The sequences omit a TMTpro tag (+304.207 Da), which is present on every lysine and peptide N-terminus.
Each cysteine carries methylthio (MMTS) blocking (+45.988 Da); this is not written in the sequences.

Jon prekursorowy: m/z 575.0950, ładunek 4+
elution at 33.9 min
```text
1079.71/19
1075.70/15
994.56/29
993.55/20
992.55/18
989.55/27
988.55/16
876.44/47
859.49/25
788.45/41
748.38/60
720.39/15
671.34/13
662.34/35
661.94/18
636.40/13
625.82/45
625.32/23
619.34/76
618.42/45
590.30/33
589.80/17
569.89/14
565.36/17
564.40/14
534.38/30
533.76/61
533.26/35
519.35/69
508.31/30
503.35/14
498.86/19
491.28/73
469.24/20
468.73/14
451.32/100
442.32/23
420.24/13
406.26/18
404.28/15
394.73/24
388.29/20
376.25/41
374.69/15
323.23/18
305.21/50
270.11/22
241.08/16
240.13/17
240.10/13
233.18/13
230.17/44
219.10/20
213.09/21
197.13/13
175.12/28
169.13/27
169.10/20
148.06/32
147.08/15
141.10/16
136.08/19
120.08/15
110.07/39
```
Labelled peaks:
451.32,y1
442.32,y2(2+)
498.86,y3(2+)
534.38,y4(2+)
569.89,y5(2+)
618.42,y6(2+)
661.94,y7(2+)
376.25,b1
491.28,b2
619.34,b3
748.38,b4
876.44,b5
720.39,a4
240.13,PAA internal
305.21,intact tag
Call: ADQEQVSPAAIKK
Reliability: 0.99
Close rivals: none found
Theoretical neutral mass: 2296.3572 Da
Mass error: -2.8 ppm
Intensity explained: 35%
Backbone bonds with an ion: 12 of 12
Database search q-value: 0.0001
Termini: one end was not made by the enzyme

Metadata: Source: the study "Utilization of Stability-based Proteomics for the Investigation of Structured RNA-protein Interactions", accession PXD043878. This one is from Homo sapiens. Experimental condition: strain: LNCaP; material: nuclear lysate. Peptides were generated by digestion with trypsin. Instrument: Orbitrap Exploris 480, HCD.